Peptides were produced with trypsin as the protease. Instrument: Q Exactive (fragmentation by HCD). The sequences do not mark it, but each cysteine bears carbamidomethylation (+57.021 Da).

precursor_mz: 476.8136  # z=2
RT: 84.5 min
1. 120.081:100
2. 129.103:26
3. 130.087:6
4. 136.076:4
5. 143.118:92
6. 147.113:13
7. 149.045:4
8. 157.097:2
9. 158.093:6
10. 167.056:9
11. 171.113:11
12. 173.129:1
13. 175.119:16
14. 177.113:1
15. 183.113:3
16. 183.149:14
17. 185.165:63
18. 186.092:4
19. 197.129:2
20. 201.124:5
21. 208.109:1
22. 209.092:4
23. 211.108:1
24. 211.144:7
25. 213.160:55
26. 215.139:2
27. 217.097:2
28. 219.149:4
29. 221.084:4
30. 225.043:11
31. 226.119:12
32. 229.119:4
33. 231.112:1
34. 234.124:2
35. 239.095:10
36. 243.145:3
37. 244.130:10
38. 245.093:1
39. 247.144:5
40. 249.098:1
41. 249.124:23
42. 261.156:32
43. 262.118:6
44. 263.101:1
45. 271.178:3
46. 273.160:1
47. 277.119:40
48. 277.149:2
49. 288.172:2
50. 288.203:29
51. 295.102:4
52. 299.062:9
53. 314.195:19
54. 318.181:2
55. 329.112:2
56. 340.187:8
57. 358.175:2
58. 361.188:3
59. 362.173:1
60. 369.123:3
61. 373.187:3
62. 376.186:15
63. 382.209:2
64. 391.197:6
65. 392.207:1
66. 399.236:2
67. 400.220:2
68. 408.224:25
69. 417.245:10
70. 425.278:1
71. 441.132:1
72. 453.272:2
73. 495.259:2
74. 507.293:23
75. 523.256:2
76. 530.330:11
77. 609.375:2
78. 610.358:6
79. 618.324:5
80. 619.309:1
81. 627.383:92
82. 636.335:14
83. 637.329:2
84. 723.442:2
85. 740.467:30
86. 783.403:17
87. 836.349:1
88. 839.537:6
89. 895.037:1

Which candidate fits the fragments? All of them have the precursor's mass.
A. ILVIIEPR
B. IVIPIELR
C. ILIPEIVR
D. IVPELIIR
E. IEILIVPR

B - IVIPIELR.

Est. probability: 0.99
Ion assignments: y1-NH3 (158.09), y1 (175.12), a2 (185.17), b2 (213.16), y2-NH3 (271.18), y2 (288.20), y5(2+) (314.20), internal-PIE (340.19), y3-H2O (399.24), y3-NH3 (400.22), y3 (417.25), internal-IPIE (453.27), y4 (530.33), y5-H2O (609.38), y5-NH3 (610.36), y5 (627.38), y6-NH3 (723.44), y6 (740.47), y7 (839.54)